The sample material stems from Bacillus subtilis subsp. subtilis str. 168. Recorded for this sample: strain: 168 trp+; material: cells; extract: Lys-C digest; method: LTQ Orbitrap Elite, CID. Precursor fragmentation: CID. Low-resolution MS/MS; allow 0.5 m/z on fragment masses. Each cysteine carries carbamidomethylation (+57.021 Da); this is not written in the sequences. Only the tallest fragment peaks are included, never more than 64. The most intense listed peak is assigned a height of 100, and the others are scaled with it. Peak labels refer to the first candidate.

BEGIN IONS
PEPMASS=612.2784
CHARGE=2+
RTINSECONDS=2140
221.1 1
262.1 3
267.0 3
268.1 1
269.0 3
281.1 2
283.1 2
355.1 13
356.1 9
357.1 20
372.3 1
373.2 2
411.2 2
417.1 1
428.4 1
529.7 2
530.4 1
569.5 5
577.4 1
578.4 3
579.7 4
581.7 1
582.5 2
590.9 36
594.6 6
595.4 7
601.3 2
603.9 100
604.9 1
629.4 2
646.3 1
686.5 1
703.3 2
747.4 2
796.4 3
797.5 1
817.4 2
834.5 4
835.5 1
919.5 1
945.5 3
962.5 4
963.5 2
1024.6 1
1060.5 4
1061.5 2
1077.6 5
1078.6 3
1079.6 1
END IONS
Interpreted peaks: 262.1 y2, 578.4 y5, 355.1 y6 2+, 796.4 y7, 703.3 b6, 834.5 b7, 962.5 b8, 1077.6 b9, 373.2 y3-NH3, 411.2 b3-NH3, 817.4 b7-NH3, 945.5 b8-NH3, 1060.5 b9-NH3, 797.5 y7 iso1, 835.5 b7 iso1, 963.5 b8 iso1, 1061.5 b9-NH3 iso1, 1078.6 b9 iso1
Possible sequences: {"(carb)-RVESMGMQDK": "highly likely"}
Chemical formula: C47H82N16O18S2
Error: -1.0 ppm
Share of listed intensity explained: 22%
From protein: Transcription termination/antitermination protein NusG (nusG, Q06795)
Residues: 25-34
Neutral mass: 1222.542 Da
Residues whose order the peaks leave open: R1-E3